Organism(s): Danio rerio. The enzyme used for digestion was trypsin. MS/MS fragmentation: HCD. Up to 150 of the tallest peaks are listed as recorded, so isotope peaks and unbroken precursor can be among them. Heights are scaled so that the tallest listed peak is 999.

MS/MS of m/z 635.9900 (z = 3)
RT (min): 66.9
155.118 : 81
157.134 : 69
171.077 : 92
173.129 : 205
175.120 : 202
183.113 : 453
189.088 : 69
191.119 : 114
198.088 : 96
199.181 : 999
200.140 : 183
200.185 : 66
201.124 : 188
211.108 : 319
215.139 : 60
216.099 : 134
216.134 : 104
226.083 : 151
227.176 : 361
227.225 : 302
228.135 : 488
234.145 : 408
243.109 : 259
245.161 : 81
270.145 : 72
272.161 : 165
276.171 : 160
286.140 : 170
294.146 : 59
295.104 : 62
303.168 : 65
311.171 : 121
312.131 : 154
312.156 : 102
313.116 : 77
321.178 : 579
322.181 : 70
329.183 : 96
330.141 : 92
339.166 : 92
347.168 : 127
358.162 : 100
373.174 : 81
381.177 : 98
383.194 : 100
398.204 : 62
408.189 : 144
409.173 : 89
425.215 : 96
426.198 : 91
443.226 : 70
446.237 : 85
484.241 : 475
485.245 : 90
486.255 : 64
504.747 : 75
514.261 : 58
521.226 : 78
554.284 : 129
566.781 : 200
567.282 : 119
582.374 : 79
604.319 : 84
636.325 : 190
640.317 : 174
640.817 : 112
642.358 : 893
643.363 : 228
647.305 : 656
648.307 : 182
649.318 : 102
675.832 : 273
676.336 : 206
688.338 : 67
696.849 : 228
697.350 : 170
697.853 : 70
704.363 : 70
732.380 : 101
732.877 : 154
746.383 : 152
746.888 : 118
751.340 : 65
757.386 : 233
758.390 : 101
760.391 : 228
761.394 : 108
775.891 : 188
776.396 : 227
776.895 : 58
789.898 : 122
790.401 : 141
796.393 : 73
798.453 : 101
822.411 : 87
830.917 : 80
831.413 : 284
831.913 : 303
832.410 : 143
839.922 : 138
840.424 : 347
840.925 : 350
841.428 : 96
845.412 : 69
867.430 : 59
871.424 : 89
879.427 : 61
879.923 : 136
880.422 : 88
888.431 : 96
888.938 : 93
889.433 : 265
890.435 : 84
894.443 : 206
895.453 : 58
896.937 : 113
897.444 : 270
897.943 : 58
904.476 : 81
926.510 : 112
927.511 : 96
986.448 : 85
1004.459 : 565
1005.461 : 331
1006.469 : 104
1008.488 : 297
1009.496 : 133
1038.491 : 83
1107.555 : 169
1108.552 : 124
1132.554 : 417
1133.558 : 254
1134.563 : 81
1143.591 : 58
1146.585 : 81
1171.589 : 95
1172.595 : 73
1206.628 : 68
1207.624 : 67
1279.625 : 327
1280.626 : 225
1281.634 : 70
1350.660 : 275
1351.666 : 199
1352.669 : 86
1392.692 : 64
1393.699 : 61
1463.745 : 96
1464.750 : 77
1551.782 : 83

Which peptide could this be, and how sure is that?
LNQSLAFKDEIYYSSK - almost certain

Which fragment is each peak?
234.145 → y2 +SK
321.178 → y3 +S
484.241 → y4 +Y
647.305 → y5 +Y
760.391 → y6 +I
889.433 → y7 +E
1004.459 → y8 +D
1132.554 → y9 +K
566.781 → y9 2+
1279.625 → y10 +F
640.317 → y10 2+
1350.660 → y11 +A
675.832 → y11 2+
1463.745 → y12 +L
732.380 → y12 2+
775.891 → y13 2+ +S
839.922 → y14 2+ +Q
896.937 → y15 2+ +N
228.135 → b2 +LN
443.226 → b4 +QS
1146.585 → b10
216.134 → y2-H2O
303.168 → y3-H2O
871.424 → y7-H2O
986.448 → y8-H2O
830.917 → y14-H2O 2+
831.413 → y14-NH3 2+
888.431 → y15-NH3 2+
211.108 → b2-NH3
339.166 → b3-NH3
425.215 → b4-H2O
426.198 → b4-NH3
757.386 → b7-NH3
200.140 → a2
173.129 → internal SL-CO
183.113 → internal SL-H2O
198.088 → internal QS-H2O
201.124 → internal SL
216.099 → internal QS
243.109 → internal NQ
272.161 → internal SLA
276.171 → internal FK
311.171 → internal QSL-H2O
312.131 → internal NQS-H2O
329.183 → internal QSL
330.141 → internal NQS
358.162 → internal DEI
373.174 → internal KDE
486.255 → internal KDEI
521.226 → internal DEIY
322.181 → y3 M+1
485.245 → y4 M+1
567.282 → y9 2+ M+1
640.817 → y10 2+ M+1
648.307 → y5 M+1
676.336 → y11 2+ M+1
732.877 → y12 2+ M+1
758.390 → b7-NH3 M+1
761.394 → y6 M+1
776.396 → y13 2+ M+1
776.895 → y13 2+ M+2
831.913 → y14-NH3 2+ M+1
832.410 → y14-NH3 2+ M+2
888.938 → y15-NH3 2+ M+1
890.435 → y7 M+1
1005.461 → y8 M+1
1006.469 → y8 M+2
1133.558 → y9 M+1
1134.563 → y9 M+2
1280.626 → y10 M+1
1281.634 → y10 M+2
1351.666 → y11 M+1
1352.669 → y11 M+2
1464.750 → y12 M+1
Probably mixed in: LITSVGEVVNHDPVVGDR, charge 3, m/z 636.01; its peaks: y1 175.120, b2 227.176, y3 347.168, y4 446.237, y6 642.358, y8 894.443, y9 1008.488, y10 1107.555, y11 1206.628, y13 1392.692